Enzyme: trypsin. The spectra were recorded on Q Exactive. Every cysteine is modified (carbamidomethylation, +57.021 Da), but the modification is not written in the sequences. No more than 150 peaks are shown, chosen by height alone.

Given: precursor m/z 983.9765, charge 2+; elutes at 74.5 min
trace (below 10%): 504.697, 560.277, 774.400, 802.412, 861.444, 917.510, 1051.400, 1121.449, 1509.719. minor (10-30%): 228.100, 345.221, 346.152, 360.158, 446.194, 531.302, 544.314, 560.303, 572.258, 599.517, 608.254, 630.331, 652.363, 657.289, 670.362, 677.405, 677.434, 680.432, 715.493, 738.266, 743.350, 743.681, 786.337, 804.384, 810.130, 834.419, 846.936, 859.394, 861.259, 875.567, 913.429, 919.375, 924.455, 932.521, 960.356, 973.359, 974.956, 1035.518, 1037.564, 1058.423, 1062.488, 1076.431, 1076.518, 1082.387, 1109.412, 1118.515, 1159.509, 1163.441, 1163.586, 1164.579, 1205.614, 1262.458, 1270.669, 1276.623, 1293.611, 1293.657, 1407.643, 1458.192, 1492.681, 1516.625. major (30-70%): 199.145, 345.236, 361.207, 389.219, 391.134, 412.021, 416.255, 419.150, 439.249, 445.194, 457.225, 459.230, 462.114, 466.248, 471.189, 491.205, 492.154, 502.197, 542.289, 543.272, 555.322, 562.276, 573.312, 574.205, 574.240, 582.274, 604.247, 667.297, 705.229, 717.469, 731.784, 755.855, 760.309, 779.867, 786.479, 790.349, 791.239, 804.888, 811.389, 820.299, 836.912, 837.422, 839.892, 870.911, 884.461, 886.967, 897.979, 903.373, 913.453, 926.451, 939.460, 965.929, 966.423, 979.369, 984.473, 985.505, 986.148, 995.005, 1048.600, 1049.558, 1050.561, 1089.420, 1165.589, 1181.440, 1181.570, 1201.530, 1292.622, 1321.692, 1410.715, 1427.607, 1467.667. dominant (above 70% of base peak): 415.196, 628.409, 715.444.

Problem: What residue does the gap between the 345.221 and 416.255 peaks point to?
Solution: The match is alanine (A): gap 71.034, residue mass 71.037.

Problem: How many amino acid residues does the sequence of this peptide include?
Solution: Residues: 18.

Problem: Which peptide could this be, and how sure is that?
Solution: {"VMDITDEDMMASVIAGIR": 0.99}

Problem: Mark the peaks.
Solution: y3 = 345.221; y4 = 416.255; b4 = 459.230; b5 = 560.277; y6 = 628.409; b6-18 = 657.289; y7 = 715.444; b7-18 = 786.337; y8 = 786.479; y15^2+ = 811.389; y9 = 917.510; b8 = 919.375; precursor-18^2+ = 974.956; b10-18 = 1163.441; y11 = 1163.586; b10 = 1181.440; y12 = 1292.622; y13 = 1407.643

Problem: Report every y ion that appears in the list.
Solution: y3, y4, y6, y7, y8, y9, y11, y12, y13 and y15.

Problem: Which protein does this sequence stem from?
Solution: 60S acidic ribosomal protein P0 (CHLRE_12g520500v5, A8J5Z0), residues 211 to 228.

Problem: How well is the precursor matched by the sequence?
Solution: The m/z calculates to 983.9678, so the error is +8.9 ppm.

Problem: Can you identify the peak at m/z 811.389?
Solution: The signal at m/z 811.389 corresponds to y15^2+, namely the last 15 residues (ITDEDMMASVIAGIR), charge 2+.